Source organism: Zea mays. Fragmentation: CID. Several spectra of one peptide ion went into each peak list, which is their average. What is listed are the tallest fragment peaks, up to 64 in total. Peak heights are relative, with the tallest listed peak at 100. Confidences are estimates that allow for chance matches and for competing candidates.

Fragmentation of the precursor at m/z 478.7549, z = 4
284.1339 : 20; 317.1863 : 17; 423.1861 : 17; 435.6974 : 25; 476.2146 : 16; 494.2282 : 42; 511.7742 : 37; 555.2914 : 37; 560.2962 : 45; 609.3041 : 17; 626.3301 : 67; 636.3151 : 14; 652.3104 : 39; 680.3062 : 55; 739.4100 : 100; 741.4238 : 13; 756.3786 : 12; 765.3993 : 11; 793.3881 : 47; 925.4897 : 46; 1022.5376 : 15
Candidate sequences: {"EVHGAWLPPWLATHAAR": "high"}
Mods: none
Elemental formula: C90H130N26O21
Calculated mass: 1910.9904 Da
Explained intensity: 91%
Backbone bonds with an ion: 10 of 16
Identified fragments: {"317.1863": "y3+", "555.2914": "y5+", "626.3301": "y6+", "739.4100": "y7+", "925.4897": "y8+", "1022.5376": "y9+", "511.7742": "y9++", "560.2962": "y10++", "423.1861": "b4+", "494.2282": "b5+", "680.3062": "b6+", "793.3881": "b7+", "609.3041": "y6-NH3+", "765.3993": "y14-NH3++", "476.2146": "b5-H2O+", "652.3104": "a6+", "284.1339": "internal PW"}